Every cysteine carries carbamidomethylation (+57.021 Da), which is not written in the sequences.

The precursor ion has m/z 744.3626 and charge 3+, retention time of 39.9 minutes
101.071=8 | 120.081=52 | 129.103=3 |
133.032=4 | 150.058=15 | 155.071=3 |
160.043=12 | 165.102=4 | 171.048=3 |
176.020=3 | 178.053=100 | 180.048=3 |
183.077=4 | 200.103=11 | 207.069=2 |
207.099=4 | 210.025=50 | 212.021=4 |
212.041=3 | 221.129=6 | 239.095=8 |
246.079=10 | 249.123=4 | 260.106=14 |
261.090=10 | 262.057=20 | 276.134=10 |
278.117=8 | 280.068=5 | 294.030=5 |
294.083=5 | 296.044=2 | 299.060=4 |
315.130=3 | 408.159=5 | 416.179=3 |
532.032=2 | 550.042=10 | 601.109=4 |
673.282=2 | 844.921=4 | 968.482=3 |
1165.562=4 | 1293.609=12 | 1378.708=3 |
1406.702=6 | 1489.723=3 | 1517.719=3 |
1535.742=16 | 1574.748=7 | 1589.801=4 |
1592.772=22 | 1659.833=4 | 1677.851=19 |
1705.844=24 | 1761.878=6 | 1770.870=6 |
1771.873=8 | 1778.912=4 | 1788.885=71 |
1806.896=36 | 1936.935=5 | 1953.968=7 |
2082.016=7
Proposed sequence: AQDTQEKLNHQLEGLTFQM (prob. 99%)
Modifications: none; Mass error: -1.3 ppm; Explained intensity: 57%; From protein: Apolipoprotein A-IV (APOA4, P06727); Residues: 227-245; Taxon: Homo sapiens; Order taken from the database: A1-Q2, Q5-E6, K7-H10
Fragment assignments: 150.058 (y1 +M), 278.117 (y2 +Q), 200.103 (b2 +AQ), 315.130 (b3 +D), 416.179 (b4 +T), 673.282 (b6 +QE), 1165.562 (b10), 1293.609 (b11 +Q), 1406.702 (b12 +L), 1535.742 (b13 +E), 1592.772 (b14 +G), 1705.844 (b15 +L), 1806.896 (b16 +T), 1953.968 (b17 +F), 2082.016 (b18 +Q), 260.106 (y2-H2O), 261.090 (y2-NH3), 408.159 (y3-NH3), 183.077 (b2-NH3), 1517.719 (b13-H2O), 1574.748 (b14-H2O), 844.921 (b15-NH3++), 1788.885 (b16-H2O), 1936.935 (b17-NH3), 968.482 (b17-H2O++), 1378.708 (a12), 1677.851 (a15), 1778.912 (a16), 221.129 (TF-CO internal), 249.123 (TF internal), 276.134 (FQ internal), 101.071 (imm Q), 120.081 (imm F)

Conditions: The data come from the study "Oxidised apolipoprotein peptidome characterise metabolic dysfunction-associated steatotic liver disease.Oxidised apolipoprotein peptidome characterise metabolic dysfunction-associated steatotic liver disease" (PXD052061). The sample comes from Homo sapiens. The samples were not digested with a protease. Source instrument: Q Exactive.